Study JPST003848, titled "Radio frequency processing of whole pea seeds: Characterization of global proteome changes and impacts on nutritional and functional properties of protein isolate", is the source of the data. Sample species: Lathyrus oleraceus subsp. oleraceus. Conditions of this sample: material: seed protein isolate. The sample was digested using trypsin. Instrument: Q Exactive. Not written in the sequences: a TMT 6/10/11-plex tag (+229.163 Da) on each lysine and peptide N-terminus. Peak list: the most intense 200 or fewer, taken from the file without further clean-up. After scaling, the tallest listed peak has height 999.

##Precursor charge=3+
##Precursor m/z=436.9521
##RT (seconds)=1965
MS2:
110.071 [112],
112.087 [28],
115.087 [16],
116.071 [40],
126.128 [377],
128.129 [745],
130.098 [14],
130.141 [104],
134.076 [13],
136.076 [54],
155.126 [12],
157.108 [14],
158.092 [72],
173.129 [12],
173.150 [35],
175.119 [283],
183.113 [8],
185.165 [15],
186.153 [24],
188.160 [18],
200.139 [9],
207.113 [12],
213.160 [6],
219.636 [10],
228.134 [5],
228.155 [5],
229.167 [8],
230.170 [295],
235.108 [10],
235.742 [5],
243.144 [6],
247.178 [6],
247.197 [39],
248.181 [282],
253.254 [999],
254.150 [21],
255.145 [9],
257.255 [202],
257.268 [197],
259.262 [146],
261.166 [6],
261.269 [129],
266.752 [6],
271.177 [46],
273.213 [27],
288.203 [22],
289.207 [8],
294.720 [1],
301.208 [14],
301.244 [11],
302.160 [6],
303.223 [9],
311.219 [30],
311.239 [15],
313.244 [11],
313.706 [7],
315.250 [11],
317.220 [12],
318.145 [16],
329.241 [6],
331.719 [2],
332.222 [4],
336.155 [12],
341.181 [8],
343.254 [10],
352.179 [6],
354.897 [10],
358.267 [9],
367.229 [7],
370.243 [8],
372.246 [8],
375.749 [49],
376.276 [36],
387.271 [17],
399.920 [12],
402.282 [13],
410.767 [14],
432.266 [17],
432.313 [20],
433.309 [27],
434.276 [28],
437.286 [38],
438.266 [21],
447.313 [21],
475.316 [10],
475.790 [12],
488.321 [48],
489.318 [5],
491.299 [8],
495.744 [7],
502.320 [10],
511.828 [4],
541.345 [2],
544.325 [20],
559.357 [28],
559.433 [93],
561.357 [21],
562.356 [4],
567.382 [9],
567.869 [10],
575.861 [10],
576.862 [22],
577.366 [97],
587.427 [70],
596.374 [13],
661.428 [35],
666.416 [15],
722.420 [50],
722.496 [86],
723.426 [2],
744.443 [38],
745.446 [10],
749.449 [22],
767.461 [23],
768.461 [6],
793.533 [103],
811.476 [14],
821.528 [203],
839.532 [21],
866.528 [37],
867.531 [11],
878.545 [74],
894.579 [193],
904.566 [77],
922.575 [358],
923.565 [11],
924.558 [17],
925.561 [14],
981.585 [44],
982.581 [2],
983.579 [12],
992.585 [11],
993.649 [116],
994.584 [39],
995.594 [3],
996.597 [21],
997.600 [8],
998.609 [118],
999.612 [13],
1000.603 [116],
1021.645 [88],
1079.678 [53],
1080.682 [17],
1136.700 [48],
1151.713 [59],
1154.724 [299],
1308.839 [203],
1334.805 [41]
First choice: KYATVIR (prob. 99%)
Molecular formula: C55[13C]8H107N13[15N]2O14
Calculated mass: 1307.8331 Da
Precursor mass error: +1.0 ppm
Matched intensity: 47%
Cleavages seen: 6 of 6
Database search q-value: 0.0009
Residues whose order the peaks leave open: none
Ion assignments: imm R-17 = 112.087, reporter = 126.128, reporter = 128.129, reporter = 130.141, imm Y = 136.076, y1-18 = 157.108, y1-17 = 158.092, y1 = 175.119, whole tag = 230.170, y2-17 = 271.177, y2 = 288.203, y2 iso1 = 289.207, int. YAT-18 = 318.145, int. YAT = 336.155, y3-17 = 370.243, b2(2+) = 375.749, y3 = 387.271, y4 = 488.321, b5-18(2+) = 502.320, y5-18 = 541.345, y5 = 559.357, a1 = 559.433, b6(2+) = 567.869, b1 = 587.427, y6 = 722.420, a2 = 722.496, y6 iso1 = 723.426, a3 = 793.533, b3 = 821.528, a4 = 894.579, b4-18 = 904.566, b4 = 922.575, a5 = 993.649, b5 = 1021.645, precursor = 1308.839